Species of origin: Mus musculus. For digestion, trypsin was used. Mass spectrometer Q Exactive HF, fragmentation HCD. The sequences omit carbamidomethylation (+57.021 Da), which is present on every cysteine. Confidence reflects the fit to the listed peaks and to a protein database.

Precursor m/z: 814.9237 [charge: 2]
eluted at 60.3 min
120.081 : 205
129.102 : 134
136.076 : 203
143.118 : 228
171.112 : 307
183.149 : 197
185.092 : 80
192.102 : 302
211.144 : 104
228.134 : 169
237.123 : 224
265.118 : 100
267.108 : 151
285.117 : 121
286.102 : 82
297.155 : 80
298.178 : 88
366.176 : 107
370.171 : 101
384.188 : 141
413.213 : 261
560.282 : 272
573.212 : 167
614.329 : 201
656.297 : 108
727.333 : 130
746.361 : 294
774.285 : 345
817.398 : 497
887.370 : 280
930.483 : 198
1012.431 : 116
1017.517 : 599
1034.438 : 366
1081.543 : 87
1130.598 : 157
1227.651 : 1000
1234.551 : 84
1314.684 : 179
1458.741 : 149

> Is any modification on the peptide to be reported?
No, none to report.

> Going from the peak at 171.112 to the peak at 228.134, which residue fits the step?
For a gap of 57.022, the match is glycine (G), with residue mass 57.021.

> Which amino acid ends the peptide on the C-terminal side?
K, that is, lysine.

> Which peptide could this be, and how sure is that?
VAGSSPISIAWFHEK (prob. 0.99)

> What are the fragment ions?
y3 (413.213) | y4 (560.282) | y5 (746.361) | y6 (817.398) | y7 (930.483) | y8 (1017.517) | y9 (1130.598) | y10 (1227.651) | y10^2+ (614.329) | y11 (1314.684) | y13 (1458.741) | b2 (171.112) | b3 (228.134) | y1-H2O (129.102) | b4-H2O (297.155) | b5-H2O (384.188) | a2 (143.118) | internal PI-CO (183.149) | internal SP (185.092) | internal PI (211.144) | internal HE (267.108) | internal SPI (298.178) | Imm-F (120.081)

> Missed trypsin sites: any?
Zero missed sites.

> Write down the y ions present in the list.
y3, y4, y5, y6, y7, y8, y9, y10, y11 and y13.